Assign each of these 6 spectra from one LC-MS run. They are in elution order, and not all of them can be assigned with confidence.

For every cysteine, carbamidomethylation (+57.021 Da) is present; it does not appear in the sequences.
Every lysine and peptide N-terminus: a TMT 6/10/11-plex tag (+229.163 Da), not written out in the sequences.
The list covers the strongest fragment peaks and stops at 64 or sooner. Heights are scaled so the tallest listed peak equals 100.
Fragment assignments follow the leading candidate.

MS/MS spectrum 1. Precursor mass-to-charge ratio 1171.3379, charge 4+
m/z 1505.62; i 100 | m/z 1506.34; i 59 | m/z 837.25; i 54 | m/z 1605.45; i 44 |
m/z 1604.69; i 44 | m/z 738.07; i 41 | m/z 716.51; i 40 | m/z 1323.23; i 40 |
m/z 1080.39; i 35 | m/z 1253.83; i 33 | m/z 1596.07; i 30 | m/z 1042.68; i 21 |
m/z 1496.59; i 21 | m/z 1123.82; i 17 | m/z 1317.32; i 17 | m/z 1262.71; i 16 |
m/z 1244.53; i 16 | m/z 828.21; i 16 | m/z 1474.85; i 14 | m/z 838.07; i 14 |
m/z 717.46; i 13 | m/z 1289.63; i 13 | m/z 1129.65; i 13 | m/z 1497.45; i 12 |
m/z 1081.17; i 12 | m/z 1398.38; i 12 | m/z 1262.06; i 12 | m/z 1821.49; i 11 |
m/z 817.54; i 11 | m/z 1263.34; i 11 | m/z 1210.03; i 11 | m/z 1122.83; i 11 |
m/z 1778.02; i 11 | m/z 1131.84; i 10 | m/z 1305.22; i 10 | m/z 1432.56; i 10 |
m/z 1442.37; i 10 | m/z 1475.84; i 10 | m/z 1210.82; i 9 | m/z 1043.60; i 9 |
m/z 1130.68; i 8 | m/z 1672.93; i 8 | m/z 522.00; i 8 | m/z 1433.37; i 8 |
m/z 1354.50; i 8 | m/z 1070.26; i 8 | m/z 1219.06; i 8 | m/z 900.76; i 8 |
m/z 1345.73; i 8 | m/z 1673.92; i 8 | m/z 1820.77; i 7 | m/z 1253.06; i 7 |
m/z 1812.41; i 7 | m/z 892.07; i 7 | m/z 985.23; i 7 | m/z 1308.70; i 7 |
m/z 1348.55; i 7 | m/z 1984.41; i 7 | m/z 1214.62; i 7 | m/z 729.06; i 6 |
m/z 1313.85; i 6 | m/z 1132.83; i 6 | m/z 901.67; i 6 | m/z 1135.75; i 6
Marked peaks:
716.51 y4+
817.54 y5+ +T
1042.68 y7+ +PQ
522.00 y7++
1129.65 y8+ +S
1474.85 y11+ +PTM(+15.99)
738.07 y11++
1672.93 y13+ +PT
837.25 y13++
1080.39 y18++
1123.82 y19++ +S
1348.55 y24++
1442.37 y26++ +ST
1131.84 b19++
1219.06 b21++ +SS
1262.06 b22++ +S
1354.50 b24++ +PS
1505.62 b27++ +SSQ
1604.69 b29++ +PT
1070.26 b29+++
1820.77 b33++
1432.56 b26-H2O++
1496.59 b27-H2O++
717.46 y4+ 13C
1043.60 y7+ 13C
1130.68 y8+ 13C
1475.84 y11+ 13C
1673.92 y13+ 13C
Best candidate: IHLLPDLLQQSHSSSTSSTSSSPSSSQPTPTM(+15.99)SPQTPQDK picked at isotope +1
Confidence: 45%
Lower-ranked matches: IHLLPDLLQ(+0.98)QSHSSSTSSTSSSPSSSQPTPTM(+15.99)SPQTPQDK [10%]; IHLLPDLLQQ(+0.98)SHSSSTSSTSSSPSSSQPTPTM(+15.99)SPQTPQDK [10%]; none of these [35%]

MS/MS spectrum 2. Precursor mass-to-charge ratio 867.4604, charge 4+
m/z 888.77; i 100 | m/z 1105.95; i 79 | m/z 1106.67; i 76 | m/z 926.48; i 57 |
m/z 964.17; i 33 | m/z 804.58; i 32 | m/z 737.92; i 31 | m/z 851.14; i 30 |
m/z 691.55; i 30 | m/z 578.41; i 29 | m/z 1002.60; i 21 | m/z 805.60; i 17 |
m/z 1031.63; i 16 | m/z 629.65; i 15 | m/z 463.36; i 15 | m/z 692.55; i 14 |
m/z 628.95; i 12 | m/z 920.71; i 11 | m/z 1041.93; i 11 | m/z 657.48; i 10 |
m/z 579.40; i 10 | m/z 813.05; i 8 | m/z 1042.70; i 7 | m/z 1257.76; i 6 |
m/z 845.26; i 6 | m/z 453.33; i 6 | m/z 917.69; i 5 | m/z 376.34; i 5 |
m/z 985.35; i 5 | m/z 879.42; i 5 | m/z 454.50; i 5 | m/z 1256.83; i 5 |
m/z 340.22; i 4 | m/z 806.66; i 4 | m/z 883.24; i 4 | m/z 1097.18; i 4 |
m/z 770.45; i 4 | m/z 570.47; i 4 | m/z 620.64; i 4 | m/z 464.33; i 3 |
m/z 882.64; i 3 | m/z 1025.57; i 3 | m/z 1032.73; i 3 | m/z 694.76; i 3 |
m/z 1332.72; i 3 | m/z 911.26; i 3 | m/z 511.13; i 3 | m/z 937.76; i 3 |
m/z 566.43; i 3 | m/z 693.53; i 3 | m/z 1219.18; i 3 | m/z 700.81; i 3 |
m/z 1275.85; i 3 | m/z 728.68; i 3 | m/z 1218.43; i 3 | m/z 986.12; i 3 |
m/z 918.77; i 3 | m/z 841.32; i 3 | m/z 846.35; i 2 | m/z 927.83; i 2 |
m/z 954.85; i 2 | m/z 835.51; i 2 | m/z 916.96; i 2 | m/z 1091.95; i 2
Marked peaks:
376.34 y1+ +K
463.36 y2+ +S
578.41 y3+ +D
691.55 y4+ +I
804.58 y5+ +L
917.69 y6+ +I
1031.63 y7+ +N
1256.83 y9+ +PQ
628.95 y9++
657.48 b4+
770.45 b5+ +L
1041.93 b16++
1105.95 b17++ +Q
464.33 y2+ 13C
579.40 y3+ 13C
692.55 y4+ 13C
805.60 y5+ 13C
918.77 y6+ 13C
1032.73 y7+ 13C
Best candidate: AVQELHLSCGYTHQDLQPQNILIDSK picked at isotope +1
Confidence: 45%
Lower-ranked matches: AVQELHLSCGYTHQ(+0.98)DLQPQNILIDSK [30%]; none of these [25%]

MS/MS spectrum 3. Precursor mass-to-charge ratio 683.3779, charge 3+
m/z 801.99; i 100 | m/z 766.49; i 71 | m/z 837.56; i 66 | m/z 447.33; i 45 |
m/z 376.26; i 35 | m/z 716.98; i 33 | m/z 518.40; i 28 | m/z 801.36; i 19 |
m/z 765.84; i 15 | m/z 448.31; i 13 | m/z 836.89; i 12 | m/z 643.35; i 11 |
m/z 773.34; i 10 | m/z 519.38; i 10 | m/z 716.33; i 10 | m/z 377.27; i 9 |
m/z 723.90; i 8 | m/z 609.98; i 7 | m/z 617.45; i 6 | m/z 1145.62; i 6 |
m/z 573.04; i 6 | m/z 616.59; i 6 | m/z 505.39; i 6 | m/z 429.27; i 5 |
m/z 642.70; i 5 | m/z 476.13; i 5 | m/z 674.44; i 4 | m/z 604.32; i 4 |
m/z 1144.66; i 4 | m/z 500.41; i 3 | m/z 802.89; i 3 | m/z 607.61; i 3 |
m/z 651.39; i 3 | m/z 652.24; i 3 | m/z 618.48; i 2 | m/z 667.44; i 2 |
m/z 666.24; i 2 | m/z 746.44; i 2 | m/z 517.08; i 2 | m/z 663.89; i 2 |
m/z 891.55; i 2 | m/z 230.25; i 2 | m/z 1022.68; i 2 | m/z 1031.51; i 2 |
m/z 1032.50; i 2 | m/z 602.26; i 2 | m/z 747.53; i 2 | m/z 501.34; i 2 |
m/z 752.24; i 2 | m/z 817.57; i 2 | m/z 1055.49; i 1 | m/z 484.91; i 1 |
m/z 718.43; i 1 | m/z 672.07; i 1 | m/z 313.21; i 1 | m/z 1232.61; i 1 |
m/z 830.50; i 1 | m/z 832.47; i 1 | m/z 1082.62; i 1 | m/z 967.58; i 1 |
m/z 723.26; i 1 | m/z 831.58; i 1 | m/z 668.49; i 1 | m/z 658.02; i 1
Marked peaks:
376.26 y1+ +K
447.33 y2+ +A
518.40 y3+ +A
617.45 y4+ +V
746.44 y5+ +E
773.34 b5+
1031.51 b7+ +EE
1144.66 b8+ +I
573.04 b8++
716.33 b11++ +SAE
765.84 b12++ +V
801.36 b13++ +A
836.89 b14++ +A
429.27 y2-H2O+
377.27 y1+ 13C
448.31 y2+ 13C
519.38 y3+ 13C
618.48 y4+ 13C
Best candidate: LAETQ(+0.98)EEISAEVAAK
Confidence: 90%

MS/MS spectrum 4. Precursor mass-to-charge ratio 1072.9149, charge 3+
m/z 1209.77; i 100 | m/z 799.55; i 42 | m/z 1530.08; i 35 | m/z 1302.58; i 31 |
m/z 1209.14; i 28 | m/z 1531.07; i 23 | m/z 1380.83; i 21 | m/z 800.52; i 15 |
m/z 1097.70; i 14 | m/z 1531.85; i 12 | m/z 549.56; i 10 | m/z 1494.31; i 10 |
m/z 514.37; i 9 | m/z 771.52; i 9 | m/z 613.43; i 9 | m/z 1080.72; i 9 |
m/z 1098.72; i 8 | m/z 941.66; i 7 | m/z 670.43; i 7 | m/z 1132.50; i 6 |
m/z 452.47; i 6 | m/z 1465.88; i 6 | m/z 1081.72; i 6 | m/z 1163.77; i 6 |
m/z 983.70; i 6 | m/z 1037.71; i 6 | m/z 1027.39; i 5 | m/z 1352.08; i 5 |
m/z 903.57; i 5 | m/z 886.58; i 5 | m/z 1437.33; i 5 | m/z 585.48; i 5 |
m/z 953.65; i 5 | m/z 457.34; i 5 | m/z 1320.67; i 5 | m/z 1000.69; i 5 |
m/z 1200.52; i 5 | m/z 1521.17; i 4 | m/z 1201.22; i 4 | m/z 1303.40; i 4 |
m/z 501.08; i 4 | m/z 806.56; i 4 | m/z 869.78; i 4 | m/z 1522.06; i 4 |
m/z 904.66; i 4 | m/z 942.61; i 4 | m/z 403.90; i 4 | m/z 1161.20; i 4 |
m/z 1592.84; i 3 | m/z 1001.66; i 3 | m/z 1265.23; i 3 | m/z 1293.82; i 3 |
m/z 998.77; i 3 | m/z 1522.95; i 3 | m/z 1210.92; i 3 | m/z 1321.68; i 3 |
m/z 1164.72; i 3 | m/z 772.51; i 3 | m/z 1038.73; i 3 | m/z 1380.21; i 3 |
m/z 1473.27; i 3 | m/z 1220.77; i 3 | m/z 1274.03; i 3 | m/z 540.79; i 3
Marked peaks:
806.56 y7+
403.90 y7++
903.57 y8+ +P
452.47 y8++
1000.69 y9+ +P
1097.70 y10+ +P
549.56 y10++
1161.20 y25++
1209.77 y26++ +P
1302.58 y28++ +GE
1437.33 y31++ +LGV
1465.88 y32++ +G
457.34 b3+ +GGL
514.37 b4+ +G
613.43 b5+ +V
670.43 b6+ +G
799.55 b7+ +E
953.65 b9+ +PG
1163.77 b11+ +PL
1220.77 b12+ +G
1592.84 b18+
1473.27 b31++
886.58 y8-NH3+
983.70 y9-NH3+
1080.72 y10-NH3+
1265.23 y27-H2O++
585.48 a5+
771.52 a7+
1380.83 y30++ or y13-H2O+
800.52 b7+ 13C
904.66 y8+ 13C
1001.66 y9+ 13C
1081.72 y10-NH3+ 13C
1098.72 y10+ 13C
1164.72 b11+ 13C
Best candidate: GGLGVGEPGPLGGGGSGGPQ(+0.98)MGLPPPPPALRPR
Confidence: 65%
Lower-ranked matches: GGLGVGEPGPLGGGGSGGPQMGLPPPPPALRPR picked at isotope +1 [25%]

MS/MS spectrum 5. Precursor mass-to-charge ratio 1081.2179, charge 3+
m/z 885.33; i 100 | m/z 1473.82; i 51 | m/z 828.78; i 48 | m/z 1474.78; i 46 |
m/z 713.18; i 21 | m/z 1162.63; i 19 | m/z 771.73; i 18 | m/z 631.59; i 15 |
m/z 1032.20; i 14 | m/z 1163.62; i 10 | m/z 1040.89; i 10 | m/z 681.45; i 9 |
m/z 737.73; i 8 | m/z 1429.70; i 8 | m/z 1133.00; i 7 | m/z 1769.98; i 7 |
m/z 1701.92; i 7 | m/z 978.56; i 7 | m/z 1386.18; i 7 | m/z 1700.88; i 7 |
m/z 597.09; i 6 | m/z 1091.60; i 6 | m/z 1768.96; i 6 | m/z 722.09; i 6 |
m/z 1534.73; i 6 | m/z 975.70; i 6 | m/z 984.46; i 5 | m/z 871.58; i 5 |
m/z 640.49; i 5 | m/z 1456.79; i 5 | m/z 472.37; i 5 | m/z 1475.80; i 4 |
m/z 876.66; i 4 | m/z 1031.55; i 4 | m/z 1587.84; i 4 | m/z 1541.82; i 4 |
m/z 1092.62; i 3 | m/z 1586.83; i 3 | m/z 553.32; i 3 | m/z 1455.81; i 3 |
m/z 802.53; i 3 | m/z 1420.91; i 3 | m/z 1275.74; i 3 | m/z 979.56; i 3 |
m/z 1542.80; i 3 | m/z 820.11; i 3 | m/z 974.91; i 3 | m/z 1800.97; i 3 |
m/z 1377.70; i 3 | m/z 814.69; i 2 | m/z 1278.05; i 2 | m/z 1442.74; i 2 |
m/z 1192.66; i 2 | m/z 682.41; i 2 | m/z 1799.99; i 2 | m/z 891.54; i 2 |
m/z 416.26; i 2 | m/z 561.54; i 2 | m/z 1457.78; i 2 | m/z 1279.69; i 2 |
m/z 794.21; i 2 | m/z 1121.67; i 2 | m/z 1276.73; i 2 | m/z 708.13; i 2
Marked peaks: -
Best candidate: unidentified

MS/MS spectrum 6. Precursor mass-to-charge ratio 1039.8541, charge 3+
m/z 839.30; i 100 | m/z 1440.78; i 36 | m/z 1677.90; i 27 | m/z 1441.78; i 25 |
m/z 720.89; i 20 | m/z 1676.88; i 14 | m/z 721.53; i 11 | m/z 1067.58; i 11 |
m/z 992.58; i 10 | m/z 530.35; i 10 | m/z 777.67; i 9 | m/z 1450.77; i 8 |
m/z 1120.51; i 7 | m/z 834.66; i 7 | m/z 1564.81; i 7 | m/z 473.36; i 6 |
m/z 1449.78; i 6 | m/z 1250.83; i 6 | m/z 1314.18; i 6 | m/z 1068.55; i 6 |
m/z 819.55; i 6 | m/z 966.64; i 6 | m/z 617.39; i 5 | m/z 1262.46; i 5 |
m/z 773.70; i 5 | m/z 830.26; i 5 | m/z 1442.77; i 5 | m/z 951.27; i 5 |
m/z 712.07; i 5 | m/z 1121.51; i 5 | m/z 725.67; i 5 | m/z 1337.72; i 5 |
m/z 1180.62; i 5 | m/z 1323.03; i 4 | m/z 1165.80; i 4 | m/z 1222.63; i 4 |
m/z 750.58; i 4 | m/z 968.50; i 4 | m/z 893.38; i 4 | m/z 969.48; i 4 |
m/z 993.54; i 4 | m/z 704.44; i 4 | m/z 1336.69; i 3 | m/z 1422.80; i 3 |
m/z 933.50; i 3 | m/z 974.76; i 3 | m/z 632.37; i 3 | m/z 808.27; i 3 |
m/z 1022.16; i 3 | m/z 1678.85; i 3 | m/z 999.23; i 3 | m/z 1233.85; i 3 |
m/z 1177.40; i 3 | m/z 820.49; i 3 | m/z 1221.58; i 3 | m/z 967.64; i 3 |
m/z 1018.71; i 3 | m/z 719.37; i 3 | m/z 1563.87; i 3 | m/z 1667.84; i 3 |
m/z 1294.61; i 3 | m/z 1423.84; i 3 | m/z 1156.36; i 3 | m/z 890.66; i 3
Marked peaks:
473.36 y2+ +PK
530.35 y3+ +G
617.39 y4+ +S
704.44 y5+ +S
819.55 y6+ +D
966.64 y7+ +M(+15.99)
1067.58 y8+ +T
1180.62 y9+ +L
1440.78 y11+ +PY
720.89 y11++
777.67 y12++ +L
1667.84 y13+ +N
834.66 y13++
999.23 y16++ +TDI
632.37 b3+ +CEL
719.37 b4+ +S
992.58 b7+ +SSV
1222.63 b9+ +Q(+0.98)T
1337.72 b10+ +D
1450.77 b11+ +I
1564.81 b12+ +N
1677.90 b13+ +L
839.30 b13++
1314.18 b22-H2O++
820.49 y6+ 13C
967.64 y7+ 13C
993.54 b7+ 13C
1068.55 y8+ 13C
1441.78 y11+ 13C
1678.85 b13+ 13C
Best candidate: CELSSSVQ(+0.98)TDINLPYLTM(+15.99)DSSGPK
Confidence: 75%
Lower-ranked matches: CELSSSVQTDIN(+0.98)LPYLTM(+15.99)DSSGPK [10%]; CELSSSVQTDINLPYLTM(+15.99)DSSGPK picked at isotope +1 [5%]

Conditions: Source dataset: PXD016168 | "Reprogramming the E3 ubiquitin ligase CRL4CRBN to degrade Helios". The sample was taken from Homo sapiens. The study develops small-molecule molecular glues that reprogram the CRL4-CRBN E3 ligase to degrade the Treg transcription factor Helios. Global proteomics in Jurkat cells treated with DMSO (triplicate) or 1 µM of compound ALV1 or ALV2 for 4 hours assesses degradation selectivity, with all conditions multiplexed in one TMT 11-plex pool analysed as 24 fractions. Experimental condition: run type: fraction series; strain: Jurkat; material: cells; health: T-cell acute lymphoblastic leukemia cell line; time: 4 hours; tmt channels: vehicle (DMSO) x3, ALV1 1 µM, ALV2 1 µM; fraction: 24. The protease used was trypsin. Instrument and fragmentation method: Orbitrap Fusion Lumos, CID. MS2 resolution: low (0.5 m/z tolerance).